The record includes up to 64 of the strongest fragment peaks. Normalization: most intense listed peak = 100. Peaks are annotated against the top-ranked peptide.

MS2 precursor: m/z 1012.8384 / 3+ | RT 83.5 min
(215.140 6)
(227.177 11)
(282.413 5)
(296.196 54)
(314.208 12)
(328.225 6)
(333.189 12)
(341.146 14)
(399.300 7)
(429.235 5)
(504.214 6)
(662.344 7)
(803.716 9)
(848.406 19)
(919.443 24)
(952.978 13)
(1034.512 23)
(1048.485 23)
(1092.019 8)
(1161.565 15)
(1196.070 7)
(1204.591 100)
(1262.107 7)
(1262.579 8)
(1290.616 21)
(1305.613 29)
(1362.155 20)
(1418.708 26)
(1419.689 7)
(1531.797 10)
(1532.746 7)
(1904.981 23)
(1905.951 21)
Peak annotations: 1204.59 [y21++], 296.20 [b3-H2O], 1305.61 [y23++], 1418.71 [y13], 919.44 [y9], 1904.98 [y17], 1034.51 [y18++], 1048.49 [y10], 1290.62 [y12], 1362.16 [y24++], 848.41 [y8], 1161.57 [y11], 341.15 [int(DPQ)], 952.98 [y17++], 314.21 [b3], 333.19 [y3], 227.18 [int(IL)], 1531.80 [y14], 1092.02 [y19++], 1196.07 [y21-NH3++], 1262.11 [y22++], 662.34 [y6], 215.14 [int(TI)], 328.23 [int(TIL)], 429.24 [int(ILSD)]
Peptide call: VTILSDPQDYPEFLKELEAGEITDASR (99%)
Precursor error: -1.4 ppm
Intensity explained: 88%
Protein: MGS-like domain-containing protein (ASPBRDRAFT_44222, A0A1L9UI06)
Location: 142-168
Protein's organism: Aspergillus brasiliensis
Neutral mass: 3035.493 Da

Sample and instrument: The origin of the sample is Aspergillus brasiliensis CBS 101740. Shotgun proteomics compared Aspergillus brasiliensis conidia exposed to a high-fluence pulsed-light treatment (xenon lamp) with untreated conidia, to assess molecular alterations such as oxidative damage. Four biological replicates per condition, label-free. Sample details: strain: CBS 101740; material: conidia; treatment: untreated control; dose: 0 J/cm2. Digestion of the proteins employed trypsin. The instrument used was Q Exactive HF.